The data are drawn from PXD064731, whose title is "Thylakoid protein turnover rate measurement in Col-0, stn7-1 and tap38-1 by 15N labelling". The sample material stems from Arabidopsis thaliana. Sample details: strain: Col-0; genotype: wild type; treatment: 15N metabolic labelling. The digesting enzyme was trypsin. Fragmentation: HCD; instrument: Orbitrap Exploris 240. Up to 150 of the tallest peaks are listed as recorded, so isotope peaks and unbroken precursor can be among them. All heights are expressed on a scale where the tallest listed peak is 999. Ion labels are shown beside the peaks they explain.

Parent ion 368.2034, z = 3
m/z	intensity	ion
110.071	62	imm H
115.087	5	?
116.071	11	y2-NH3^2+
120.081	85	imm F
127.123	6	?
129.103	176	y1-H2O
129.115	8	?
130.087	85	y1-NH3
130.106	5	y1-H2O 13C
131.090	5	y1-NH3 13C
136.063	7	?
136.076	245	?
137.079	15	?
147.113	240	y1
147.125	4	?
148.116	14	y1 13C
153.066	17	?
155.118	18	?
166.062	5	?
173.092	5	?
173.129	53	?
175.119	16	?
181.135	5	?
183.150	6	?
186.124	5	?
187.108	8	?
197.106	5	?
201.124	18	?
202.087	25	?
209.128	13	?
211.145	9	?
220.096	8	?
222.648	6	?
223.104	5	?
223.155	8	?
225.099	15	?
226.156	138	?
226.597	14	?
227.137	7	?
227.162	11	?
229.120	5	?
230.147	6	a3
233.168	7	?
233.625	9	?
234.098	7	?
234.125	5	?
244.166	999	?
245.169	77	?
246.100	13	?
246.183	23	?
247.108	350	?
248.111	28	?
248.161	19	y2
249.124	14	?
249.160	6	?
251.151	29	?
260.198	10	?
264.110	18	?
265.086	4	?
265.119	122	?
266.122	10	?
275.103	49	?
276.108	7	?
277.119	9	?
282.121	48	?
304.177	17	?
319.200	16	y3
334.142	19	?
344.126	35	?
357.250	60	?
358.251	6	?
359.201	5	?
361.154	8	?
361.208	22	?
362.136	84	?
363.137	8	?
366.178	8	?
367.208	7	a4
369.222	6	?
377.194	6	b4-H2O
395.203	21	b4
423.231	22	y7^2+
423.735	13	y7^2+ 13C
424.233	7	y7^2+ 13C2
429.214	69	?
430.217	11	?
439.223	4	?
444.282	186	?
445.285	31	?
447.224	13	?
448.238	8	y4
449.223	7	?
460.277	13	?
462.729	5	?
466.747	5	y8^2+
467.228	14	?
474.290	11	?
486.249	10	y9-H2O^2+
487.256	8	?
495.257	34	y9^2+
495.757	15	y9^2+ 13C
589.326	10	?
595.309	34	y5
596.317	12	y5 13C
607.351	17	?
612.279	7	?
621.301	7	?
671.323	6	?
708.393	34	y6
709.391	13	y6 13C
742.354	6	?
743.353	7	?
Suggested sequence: LGSHIFEATK
How sure: 0.99
Modifications: none; Precursor mass error: +5.9 ppm